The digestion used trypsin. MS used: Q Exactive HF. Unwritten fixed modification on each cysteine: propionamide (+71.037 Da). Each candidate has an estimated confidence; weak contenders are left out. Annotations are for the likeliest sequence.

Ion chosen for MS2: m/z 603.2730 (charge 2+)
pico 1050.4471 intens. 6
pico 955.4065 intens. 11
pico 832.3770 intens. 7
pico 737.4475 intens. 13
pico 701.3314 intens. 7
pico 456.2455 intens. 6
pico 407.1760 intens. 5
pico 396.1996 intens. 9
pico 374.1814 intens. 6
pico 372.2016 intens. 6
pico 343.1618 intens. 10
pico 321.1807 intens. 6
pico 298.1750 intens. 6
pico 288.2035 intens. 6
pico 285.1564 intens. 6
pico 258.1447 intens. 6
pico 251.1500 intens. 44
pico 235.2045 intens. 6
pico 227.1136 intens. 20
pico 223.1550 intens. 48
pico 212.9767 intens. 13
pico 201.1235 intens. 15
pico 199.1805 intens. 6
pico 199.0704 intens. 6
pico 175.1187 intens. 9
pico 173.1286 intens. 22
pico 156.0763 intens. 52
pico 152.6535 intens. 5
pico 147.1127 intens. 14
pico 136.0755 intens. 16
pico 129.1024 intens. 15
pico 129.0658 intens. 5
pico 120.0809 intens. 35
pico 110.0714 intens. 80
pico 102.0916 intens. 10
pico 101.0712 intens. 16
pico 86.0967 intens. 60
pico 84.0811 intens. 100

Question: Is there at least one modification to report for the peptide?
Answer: No, there is none to report.

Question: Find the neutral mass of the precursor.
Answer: From (m/z − 1.00728) × 2 we get 1204.531 Da.

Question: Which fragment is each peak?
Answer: 156.0763 y1, 227.1136 y2, 374.1814 y3, 955.4065 y8, 251.1500 b2, 701.3314 b6, 832.3770 b7, 396.1996 b3-H2O, 223.1550 a2, 86.0967 L/I immonium, 110.0714 H immonium, 120.0809 F immonium, 136.0755 Y immonium

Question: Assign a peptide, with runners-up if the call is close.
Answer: HLYTADMFAH
Estimated confidence: high, 99%

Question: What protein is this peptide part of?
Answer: Thioredoxin domain-containing protein 5 (TXNDC5, A0A3Q1LUG9), residues 69 to 78.

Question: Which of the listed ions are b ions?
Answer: b2, b6 and b7.

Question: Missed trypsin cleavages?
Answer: Zero.